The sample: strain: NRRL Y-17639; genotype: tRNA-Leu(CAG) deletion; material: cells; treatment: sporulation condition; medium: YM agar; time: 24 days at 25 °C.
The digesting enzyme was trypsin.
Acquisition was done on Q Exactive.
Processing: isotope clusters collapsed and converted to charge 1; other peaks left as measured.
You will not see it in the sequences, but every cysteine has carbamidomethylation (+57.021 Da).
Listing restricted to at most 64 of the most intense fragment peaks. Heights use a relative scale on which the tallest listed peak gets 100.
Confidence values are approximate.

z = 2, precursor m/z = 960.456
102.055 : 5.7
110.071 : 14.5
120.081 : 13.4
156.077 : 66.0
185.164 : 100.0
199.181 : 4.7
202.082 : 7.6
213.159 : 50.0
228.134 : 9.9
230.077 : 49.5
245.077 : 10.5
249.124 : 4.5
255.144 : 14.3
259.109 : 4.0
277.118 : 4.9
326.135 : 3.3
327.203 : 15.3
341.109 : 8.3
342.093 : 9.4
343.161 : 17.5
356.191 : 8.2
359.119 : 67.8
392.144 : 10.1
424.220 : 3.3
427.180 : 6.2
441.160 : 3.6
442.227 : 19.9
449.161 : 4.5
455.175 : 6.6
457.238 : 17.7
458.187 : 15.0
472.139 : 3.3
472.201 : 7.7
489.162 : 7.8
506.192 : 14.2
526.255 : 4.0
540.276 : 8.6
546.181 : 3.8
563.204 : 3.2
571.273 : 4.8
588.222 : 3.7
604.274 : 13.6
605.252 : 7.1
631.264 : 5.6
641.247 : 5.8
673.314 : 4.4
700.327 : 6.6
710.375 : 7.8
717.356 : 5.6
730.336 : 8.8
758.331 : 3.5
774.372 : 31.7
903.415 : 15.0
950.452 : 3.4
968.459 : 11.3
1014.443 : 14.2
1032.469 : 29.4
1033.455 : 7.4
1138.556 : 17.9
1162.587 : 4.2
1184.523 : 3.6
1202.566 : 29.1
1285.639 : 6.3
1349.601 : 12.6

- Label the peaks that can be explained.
  * 102.055 = imm(E)
* 110.071 = imm(H)
* 120.081 = imm(F)
* 156.077 = y1
* 185.164 = a2
* 202.082 = int. ND-CO
* 213.159 = b2
* 228.134 = int. IN
* 230.077 = int. ND
* 245.077 = int. DE
* 249.124 = int. EF-CO
* 255.144 = y2
* 259.109 = int. EF-H2O
* 277.118 = int. EF
* 327.203 = b3
* 341.109 = int. NDE-H2O
* 343.161 = int. IND
* 356.191 = y3
* 359.119 = int. NDE
* 392.144 = int. DEF
* 424.220 = b4-H2O
* 442.227 = b4
* 449.161 = int. DEFG
* 457.238 = y4
* 472.201 = int. INDE
* 540.276 = y5-CH4SO
* 571.273 = b5
* 604.274 = y5
* 700.327 = b6-H2O
* 710.375 = y7-CH4SO
* 717.356 = y6
* 758.331 = b7-NH3
* 774.372 = y7
* 903.415 = y8
* 968.459 = y9-CH4SO
* 1014.443 = y9-H2O
* 1032.469 = y9
* 1202.566 = y11
* 1285.639 = y12-CH4SO

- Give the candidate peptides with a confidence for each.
  VINDEFGIEEGLM[+15.9949]TTVH
Estimated confidence: almost certain, 99%